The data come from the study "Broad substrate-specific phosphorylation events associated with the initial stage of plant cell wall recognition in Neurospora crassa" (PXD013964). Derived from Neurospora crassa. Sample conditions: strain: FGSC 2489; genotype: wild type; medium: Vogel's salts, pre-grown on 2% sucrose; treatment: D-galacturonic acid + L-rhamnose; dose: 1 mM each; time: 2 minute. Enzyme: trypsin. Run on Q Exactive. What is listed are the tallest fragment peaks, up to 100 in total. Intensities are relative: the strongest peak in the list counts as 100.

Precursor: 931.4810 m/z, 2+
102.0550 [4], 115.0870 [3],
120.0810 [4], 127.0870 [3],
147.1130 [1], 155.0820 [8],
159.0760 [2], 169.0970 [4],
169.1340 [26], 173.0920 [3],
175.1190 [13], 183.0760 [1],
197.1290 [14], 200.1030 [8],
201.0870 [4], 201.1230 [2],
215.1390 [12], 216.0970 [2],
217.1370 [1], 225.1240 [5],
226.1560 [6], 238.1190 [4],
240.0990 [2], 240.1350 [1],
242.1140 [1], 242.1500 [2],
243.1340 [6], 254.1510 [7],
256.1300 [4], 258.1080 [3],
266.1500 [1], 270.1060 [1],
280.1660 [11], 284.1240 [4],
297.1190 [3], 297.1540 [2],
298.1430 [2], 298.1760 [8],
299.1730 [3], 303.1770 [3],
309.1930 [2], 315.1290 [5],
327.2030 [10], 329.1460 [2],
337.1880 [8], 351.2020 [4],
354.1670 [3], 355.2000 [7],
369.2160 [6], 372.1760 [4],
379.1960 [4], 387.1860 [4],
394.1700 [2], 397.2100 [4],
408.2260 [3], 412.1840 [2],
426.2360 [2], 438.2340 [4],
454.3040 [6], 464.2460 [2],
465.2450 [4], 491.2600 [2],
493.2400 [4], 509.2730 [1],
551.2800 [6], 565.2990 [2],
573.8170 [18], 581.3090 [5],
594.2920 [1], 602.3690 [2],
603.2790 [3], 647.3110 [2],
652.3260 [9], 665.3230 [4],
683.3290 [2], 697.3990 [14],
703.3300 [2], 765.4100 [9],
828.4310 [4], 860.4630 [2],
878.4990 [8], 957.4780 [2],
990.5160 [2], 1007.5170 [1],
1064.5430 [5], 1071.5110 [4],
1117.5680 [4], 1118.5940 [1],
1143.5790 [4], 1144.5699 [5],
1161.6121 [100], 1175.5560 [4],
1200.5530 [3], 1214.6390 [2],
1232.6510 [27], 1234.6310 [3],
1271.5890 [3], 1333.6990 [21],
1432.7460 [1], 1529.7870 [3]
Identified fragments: 175.1190: y1, 464.2460: y4, 551.2800: y5, 652.3260: y6, 765.4100: y7, 878.4990: y8, 1064.5430: y10, 1161.6121: y11, 581.3090: y11++, 1232.6510: y12, 1333.6990: y13, 1432.7460: y14, 990.5160: y9-NH3, 1144.5699: y11-NH3, 1214.6390: y12-H2O, 258.1080: b3-H2O, 315.1290: b4-H2O, 412.1840: b5-H2O, 683.3290: b8-H2O, 127.0870: int GP-CO, 155.0820: int GP, 159.0760: int TG, 169.0970: int AP, 169.1340: int PV-CO, 173.0920: int TA, 197.1290: int PV, 201.1230: int VT, 215.1390: int LT, 225.1240: int EL-H2O, 238.1190: int TGP-H2O, 243.1340: int EL, 254.1510: int GPV, 256.1300: int TGP, 280.1660: int PVT-H2O, 284.1240: int PGE, 298.1760: int PVT, 355.2000: int TGPV, 369.2160: int PVTA, 397.2100: int PGEL, 102.0550: imm. E
Peptide call: SSTGPVTAPGELLTSSTTR
Match confidence: 99%
Molecular formula: C77H132N22O31; Matched intensity: 64%; Cleavages seen: 11 of 18; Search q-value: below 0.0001; From protein: P-type Na(+) transporter (ena-1, Q1K506); Position in protein: 444-462; Protein's organism: Neurospora crassa; Measured neutral mass: 1860.947 Da; Residues the ladder does not order: S1-P5, G10-E11, S16-T18